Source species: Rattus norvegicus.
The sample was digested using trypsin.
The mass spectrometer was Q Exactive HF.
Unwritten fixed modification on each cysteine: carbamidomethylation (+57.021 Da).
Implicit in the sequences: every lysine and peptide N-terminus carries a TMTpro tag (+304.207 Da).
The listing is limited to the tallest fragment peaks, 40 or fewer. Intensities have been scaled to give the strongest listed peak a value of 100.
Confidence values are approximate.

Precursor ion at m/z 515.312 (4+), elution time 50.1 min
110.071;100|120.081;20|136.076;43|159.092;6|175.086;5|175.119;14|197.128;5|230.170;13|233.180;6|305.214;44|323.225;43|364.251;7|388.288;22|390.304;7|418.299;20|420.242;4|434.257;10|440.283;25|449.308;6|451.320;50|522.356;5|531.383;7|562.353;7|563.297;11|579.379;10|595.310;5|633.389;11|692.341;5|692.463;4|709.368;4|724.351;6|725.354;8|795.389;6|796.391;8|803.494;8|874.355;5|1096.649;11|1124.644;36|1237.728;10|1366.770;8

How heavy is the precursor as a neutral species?
It comes to 2057.219 Da, via (m/z − 1.00728) × 4.

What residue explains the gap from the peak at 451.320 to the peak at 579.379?
The peaks are 128.059 apart, matching glutamine (Q) with residue mass 128.059.

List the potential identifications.
EEEKLELQK [99%]

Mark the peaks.
451.320 → y1
579.379 → y2
692.463 → y3
434.257 → b1
563.297 → b2
692.341 → b3
1124.644 → b4
1237.728 → b5
1366.770 → b6
562.353 → y2-NH3
803.494 → y4-H2O
1096.649 → a4
305.214 → intact tag

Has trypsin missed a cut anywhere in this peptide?
1, located after K4.

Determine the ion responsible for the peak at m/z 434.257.
Assignment for m/z 434.257: b1, i.e. the first residue (E), charge 1+.

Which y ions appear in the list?
y1, y2 and y3.

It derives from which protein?
U5 small nuclear ribonucleoprotein 200 kDa helicase (Snrnp200, F1LNJ2), residues 1031 to 1039 (not unique: other genes encoding it, 1).